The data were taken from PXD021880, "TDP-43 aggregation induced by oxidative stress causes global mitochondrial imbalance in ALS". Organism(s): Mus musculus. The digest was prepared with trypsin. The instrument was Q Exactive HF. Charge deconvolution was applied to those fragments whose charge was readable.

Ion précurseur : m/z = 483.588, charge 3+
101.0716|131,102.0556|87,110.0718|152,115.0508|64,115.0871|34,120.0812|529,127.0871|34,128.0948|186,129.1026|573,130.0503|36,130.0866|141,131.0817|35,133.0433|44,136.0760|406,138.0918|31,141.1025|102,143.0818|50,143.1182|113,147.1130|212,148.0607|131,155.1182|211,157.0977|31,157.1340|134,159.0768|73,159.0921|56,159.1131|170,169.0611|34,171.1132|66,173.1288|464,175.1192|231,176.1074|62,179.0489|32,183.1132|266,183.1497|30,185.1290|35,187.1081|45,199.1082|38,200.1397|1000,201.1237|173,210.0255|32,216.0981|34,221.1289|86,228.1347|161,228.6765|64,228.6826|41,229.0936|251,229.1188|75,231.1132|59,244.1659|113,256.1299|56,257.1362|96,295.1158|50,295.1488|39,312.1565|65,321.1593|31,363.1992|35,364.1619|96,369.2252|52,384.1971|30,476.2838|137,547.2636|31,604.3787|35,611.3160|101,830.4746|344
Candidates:
1. NLGGNYPEKLSTR | 99%
Modifications: none | Monoisotopic mass: 1447.7419 Da | Order taken from the database: N1-L2, G3-Y6, P7-E8, S11-T12
Peak assignments: 102.0556 -> immonium E | 136.0760 -> immonium Y | 175.1192 -> y1 | 200.1397 -> a2 | 228.1347 -> b2 | 229.0936 -> internal GGN | 363.1992 -> y3 | 476.2838 -> y4 | 604.3787 -> y5 | 611.3160 -> y11++ | 830.4746 -> y7